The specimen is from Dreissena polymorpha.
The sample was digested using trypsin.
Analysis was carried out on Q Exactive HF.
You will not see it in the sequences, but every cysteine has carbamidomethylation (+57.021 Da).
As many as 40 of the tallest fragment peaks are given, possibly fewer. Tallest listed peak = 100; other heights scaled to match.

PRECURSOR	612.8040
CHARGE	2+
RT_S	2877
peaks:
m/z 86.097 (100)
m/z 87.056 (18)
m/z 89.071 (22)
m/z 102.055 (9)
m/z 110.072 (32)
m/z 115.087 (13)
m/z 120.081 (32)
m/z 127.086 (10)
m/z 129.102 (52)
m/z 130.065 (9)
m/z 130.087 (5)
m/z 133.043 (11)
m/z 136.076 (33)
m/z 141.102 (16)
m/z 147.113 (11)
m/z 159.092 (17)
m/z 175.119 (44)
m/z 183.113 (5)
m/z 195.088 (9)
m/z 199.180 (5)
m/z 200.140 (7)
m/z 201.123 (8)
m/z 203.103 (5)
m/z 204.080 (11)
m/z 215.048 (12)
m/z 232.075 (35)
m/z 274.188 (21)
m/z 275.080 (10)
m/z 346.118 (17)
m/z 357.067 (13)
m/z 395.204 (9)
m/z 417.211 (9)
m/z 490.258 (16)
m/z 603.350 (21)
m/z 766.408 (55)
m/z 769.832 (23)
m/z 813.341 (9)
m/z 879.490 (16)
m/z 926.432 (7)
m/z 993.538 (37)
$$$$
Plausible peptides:
1) ACNIYLSEVR | 99%
Mods: only the fixed ones | Monoisotopic mass: 1223.5969 Da | Mass error: -2.8 ppm | Intensity explained: 59% | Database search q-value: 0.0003 | From protein: Cysteine--tRNA ligase, cytoplasmic (DPMN_014890, A0A9D4NCL4) | Residues: 521-530 | Taxon: Dreissena polymorpha | Neutral mass: 1223.593 Da | Order taken from the database: A1-C2, S7-E8
What each peak is:
175.119  y1
274.188  y2
490.258  y4
603.350  y5
766.408  y6
879.490  y7
993.538  y8
232.075  b2
346.118  b3
204.080  a2
183.113  int. LS-H2O
201.123  int. LS
275.080  int. CN
86.097  imm. L/I
87.056  imm. N
102.055  imm. E
133.043  imm. C(cam)
136.076  imm. Y